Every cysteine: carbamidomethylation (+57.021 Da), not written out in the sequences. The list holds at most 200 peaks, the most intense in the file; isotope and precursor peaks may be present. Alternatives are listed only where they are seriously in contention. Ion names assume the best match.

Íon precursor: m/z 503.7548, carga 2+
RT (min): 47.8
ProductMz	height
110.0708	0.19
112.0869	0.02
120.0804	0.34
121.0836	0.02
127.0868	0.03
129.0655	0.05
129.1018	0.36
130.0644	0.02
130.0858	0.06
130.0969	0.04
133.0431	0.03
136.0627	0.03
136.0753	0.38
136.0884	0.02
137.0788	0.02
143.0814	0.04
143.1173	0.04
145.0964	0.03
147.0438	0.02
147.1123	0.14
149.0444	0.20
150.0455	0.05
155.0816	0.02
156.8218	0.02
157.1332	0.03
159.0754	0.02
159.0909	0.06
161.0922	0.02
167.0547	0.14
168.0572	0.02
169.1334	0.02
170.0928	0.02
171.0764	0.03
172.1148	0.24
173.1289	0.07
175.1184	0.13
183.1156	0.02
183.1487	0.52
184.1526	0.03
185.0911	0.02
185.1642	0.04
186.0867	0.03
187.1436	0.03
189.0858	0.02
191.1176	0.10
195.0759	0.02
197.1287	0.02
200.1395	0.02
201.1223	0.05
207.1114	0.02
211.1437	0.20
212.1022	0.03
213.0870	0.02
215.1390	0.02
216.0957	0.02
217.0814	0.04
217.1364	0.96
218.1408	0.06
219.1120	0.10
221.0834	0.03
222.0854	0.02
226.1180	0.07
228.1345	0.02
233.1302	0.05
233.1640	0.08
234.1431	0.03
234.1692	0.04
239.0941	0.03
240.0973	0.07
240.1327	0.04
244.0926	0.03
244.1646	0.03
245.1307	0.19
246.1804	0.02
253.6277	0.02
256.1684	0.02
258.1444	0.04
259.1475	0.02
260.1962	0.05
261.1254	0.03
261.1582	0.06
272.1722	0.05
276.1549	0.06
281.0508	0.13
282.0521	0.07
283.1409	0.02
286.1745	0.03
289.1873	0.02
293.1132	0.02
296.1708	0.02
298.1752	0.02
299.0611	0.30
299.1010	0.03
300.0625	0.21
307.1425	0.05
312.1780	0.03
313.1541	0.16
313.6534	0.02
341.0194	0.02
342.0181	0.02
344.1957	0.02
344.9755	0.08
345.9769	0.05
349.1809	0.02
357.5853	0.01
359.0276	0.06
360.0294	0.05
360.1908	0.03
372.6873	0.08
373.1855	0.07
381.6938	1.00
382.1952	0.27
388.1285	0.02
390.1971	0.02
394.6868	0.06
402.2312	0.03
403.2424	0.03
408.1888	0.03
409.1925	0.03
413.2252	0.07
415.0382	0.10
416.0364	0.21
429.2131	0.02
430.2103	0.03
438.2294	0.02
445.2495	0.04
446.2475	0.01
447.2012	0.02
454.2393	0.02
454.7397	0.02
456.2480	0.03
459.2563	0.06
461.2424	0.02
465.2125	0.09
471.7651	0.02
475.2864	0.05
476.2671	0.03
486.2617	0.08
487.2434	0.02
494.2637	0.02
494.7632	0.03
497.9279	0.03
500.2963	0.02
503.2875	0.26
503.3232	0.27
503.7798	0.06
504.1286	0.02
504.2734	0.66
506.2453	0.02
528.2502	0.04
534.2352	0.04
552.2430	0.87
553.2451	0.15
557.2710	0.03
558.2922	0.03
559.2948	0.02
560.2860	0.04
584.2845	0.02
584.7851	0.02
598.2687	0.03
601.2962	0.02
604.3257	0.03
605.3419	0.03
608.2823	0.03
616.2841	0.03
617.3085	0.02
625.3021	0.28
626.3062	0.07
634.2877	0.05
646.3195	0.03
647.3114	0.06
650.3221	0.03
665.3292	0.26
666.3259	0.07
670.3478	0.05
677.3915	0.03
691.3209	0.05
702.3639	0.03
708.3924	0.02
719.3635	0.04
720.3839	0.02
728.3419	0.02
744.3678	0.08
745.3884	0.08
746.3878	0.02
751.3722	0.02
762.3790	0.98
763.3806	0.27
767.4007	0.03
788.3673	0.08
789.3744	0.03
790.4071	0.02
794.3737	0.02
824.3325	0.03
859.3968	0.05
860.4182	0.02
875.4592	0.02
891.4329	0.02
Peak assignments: 381.69 y7^2; 762.38 y7; 217.14 a2; 552.24 y5; 183.15 int. LP-CO; 129.10 y1-H2O; 382.20 y7^2 iso1; 763.38 y7 iso1; 665.33 y6; 211.14 int. LP; 245.13 b2; 553.25 y5 iso1; 147.11 y1; 465.21 y4; 744.37 y7-H2O; 372.69 y7-H2O^2; 173.13 int. IS-CO; 373.19 y7-H2O^2 iso1; 647.31 y6-H2O; 130.09 y1-NH3; 218.14 a2 iso1; 307.14 y2; 201.12 int. IS; 240.13 int. ISG-H2O; 258.14 int. ISG; 534.24 y5-H2O; 408.19 y3; 184.15 int. LP-CO iso1; 133.04 immonium C(cam); 298.18 int. PIS; 875.46 y8; 447.20 y4-H2O; 159.08 int. GT
Possible peptides:
* MLPISGTCK	very high, 99%
Modified residues: only the fixed ones
Theoretical neutral mass: 1005.4987 Da
Matched intensity: 44%
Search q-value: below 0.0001

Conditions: The sample is from Cricetulus griseus. Recorded for this sample: strain: CHO-K1 (monoclonal antibody producing); material: cells; medium: SFM-II; treatment: 37 °C (no shift). Digested with trypsin. Instrument = Orbitrap Eclipse; fragmentation = HCD.